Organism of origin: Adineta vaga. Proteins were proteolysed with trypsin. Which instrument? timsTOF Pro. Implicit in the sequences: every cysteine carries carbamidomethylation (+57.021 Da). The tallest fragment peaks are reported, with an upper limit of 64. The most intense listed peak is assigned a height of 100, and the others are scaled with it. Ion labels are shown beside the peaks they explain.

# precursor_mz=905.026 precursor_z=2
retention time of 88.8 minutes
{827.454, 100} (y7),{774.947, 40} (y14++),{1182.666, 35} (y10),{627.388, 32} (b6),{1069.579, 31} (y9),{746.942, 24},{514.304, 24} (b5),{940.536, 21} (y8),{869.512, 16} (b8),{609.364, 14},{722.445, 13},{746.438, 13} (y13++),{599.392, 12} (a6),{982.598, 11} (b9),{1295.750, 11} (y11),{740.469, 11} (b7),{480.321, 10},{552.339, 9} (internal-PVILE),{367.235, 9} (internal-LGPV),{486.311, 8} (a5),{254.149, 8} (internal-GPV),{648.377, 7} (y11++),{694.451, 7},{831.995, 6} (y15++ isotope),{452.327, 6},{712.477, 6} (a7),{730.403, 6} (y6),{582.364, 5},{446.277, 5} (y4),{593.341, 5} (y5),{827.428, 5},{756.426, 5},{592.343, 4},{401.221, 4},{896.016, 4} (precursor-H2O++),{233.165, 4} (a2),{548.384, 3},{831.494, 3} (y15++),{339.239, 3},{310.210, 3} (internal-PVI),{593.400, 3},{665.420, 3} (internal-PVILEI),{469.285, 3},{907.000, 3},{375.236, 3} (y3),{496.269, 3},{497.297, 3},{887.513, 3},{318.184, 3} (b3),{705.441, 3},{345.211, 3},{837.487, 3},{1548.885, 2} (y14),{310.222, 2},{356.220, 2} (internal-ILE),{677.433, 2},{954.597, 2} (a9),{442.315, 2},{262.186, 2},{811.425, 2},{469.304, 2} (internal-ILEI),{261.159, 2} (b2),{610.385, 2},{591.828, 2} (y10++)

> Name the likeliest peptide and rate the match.
FLGPVILEIPHFASLR
P(correct): 99%

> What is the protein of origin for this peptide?
Ankyrin (EDS130_LOCUS17704, A0A814KWN2, Adineta ricciae), residues 1040 to 1055 (shared; other genes: 24).